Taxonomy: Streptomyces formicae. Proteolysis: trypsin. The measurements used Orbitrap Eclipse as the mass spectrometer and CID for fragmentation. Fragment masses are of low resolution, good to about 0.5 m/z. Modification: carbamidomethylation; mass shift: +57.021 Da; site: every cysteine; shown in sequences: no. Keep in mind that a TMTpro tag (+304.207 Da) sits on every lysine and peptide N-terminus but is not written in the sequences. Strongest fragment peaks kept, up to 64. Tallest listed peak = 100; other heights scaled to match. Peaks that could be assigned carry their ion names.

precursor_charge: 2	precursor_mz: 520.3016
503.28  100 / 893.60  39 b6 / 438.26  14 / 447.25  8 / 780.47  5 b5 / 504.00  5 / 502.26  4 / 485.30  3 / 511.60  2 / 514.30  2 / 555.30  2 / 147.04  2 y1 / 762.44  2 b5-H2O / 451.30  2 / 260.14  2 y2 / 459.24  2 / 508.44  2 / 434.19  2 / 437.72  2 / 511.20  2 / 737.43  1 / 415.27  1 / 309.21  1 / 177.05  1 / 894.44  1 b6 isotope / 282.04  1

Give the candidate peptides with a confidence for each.
  SLTSSIQ 0.90

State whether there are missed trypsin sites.
It has none.

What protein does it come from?
Uncharacterized protein (KY5_5610, A0A291QGE9), residues 6 to 12.